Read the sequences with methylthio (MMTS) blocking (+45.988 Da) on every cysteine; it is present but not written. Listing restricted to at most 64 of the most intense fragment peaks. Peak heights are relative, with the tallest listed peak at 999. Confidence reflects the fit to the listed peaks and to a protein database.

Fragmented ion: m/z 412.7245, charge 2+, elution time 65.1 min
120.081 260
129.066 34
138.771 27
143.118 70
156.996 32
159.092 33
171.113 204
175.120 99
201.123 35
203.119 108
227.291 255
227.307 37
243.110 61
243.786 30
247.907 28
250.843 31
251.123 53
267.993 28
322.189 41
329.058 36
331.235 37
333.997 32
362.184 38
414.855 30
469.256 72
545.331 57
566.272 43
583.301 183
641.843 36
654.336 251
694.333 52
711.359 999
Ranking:
  LGANFFR, secure
Mods: none | Theoretical neutral mass: 823.4341 Da | Error: +0.5 ppm | Explained intensity: 71% | Residues whose order the peaks leave open: none
Assignments:
120.081 260 Imm-F
129.066 34 internal GA
138.771 27 unassigned
143.118 70 a2
156.996 32 unassigned
159.092 33 unassigned
171.113 204 b2
175.120 99 y1
201.123 35 unassigned
203.119 108 unassigned
227.291 255 unassigned
227.307 37 unassigned
243.110 61 internal GAN
243.786 30 unassigned
247.907 28 unassigned
250.843 31 unassigned
251.123 53 unassigned
267.993 28 unassigned
322.189 41 y2
329.058 36 unassigned
331.235 37 unassigned
333.997 32 unassigned
362.184 38 unassigned
414.855 30 unassigned
469.256 72 y3
545.331 57 unassigned
566.272 43 y4-NH3
583.301 183 y4
641.843 36 unassigned
654.336 251 y5
694.333 52 y6-NH3
711.359 999 y6

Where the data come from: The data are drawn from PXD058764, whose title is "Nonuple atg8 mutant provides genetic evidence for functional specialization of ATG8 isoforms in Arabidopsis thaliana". The sample was sourced from Arabidopsis thaliana. Sample details: strain: Col-0; material: seedlings, 7-day-old; extract: streptavidin pull-down of biotinylated proteins, on-bead trypsin digest. Cleavage enzyme: trypsin. The peptide ions were fragmented by HCD; the mass spectrometer was Orbitrap Exploris 480.